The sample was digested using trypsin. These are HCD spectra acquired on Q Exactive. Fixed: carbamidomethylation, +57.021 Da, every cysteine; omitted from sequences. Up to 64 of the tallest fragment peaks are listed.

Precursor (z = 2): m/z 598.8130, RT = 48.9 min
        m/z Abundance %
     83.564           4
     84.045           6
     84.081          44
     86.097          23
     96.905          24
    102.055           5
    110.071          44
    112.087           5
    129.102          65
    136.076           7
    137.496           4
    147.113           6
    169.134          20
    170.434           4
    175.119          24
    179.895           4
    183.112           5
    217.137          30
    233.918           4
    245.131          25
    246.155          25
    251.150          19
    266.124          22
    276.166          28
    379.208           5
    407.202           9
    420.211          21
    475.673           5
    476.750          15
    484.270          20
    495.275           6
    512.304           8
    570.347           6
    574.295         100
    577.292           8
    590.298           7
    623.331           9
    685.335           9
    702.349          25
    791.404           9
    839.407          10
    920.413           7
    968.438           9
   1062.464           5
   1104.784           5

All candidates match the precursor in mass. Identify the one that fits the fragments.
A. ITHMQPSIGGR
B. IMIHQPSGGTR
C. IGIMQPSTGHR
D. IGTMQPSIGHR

Answer: B

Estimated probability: 0.99
What each peak is:
574.295  y6
110.071  imm(H)
217.137  a2
276.166  y2
702.349  y7
245.131  b2
175.119  y1
86.097  imm(L/I)
266.124  internal-HQ
420.211  y8^2
251.150  internal-IH
476.750  y9^2
839.407  y8
623.331  b5
590.298  p-NH3^2
495.275  b4
84.045  imm(Q-NH3)
112.087  imm(R-NH3)
379.208  internal-IHQ